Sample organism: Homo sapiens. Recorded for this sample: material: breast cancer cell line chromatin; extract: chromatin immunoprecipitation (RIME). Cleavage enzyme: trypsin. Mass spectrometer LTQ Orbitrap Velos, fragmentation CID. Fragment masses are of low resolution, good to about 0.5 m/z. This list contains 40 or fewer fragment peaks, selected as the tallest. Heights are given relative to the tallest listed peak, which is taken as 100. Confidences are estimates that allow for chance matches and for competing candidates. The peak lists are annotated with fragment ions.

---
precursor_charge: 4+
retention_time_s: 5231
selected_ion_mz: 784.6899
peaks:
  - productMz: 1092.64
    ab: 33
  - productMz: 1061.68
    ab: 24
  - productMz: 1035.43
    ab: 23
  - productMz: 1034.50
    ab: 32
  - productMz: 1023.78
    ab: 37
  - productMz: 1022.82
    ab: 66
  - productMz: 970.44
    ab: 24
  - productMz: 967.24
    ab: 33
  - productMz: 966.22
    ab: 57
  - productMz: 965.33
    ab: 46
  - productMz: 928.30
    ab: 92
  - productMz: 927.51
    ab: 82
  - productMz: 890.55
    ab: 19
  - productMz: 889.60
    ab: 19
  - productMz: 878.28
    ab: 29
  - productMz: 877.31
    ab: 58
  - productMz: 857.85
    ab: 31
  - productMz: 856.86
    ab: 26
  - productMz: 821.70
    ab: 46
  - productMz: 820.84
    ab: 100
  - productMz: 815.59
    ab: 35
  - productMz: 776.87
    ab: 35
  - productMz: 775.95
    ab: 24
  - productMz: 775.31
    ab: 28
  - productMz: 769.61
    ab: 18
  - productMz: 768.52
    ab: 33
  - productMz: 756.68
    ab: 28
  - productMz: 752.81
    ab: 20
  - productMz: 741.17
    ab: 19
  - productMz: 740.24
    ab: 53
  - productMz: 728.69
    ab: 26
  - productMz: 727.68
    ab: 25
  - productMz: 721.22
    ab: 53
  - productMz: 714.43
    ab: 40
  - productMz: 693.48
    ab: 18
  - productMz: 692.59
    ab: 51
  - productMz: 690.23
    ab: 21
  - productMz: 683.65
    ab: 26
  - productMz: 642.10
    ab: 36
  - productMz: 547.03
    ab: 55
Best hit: no peptide assigned
Precursor neutral mass: 3134.730 Da